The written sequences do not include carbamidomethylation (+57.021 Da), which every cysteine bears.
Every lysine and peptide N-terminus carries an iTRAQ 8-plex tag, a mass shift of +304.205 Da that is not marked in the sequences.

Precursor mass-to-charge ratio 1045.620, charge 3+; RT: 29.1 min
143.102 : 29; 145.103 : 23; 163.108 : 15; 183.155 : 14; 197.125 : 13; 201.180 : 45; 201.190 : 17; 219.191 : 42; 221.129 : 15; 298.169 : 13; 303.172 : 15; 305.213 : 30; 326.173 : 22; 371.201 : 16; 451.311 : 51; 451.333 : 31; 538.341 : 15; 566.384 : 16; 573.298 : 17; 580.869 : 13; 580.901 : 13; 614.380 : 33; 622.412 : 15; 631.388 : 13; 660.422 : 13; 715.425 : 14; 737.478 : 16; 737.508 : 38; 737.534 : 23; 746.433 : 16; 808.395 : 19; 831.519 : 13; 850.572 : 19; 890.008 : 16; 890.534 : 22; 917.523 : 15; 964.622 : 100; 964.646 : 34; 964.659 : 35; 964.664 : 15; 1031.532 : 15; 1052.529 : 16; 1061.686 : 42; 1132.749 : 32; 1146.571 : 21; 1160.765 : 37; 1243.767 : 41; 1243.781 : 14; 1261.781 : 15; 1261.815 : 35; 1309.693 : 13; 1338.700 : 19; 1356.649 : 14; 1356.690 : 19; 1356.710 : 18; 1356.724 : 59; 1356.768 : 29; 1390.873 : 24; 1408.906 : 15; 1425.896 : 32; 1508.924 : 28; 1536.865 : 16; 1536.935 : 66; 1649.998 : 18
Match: KINPVTFQLEPIDNTTTYK (very high)
PTMs: only the fixed ones | Formula: C122[13C]21H232N33[15N]3O41 | Intensity explained: 36% | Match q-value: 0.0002 | Taxon: Arachis hypogaea | Order not shown by the fragments: I2-N3, F7-Q8, P11-N14
Peak annotations: {"305.21": "intact tag", "451.31": "y_1", "573.30": "int PVTFQ", "614.38": "y_2", "622.41": "b_6-H2O++", "715.43": "y_3", "737.51": "b_1", "917.52": "y_5", "964.65": "b_3", "1061.69": "b_4", "1160.77": "b_5", "1243.78": "b_6-H2O", "1261.82": "b_6", "1338.70": "y_9-H2O", "1356.72": "y_9", "1390.87": "b_7-H2O", "1536.94": "b_8", "1650.00": "b_9"}

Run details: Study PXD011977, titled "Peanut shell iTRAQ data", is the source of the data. Species of origin: Arachis hypogaea. The sample: run type: fraction series; material: shell; extract: high-pH reversed-phase peptide fraction; itraq channels: mixed treatment conditions. Digest: trypsin. The instrument in this experiment was TripleTOF 5600.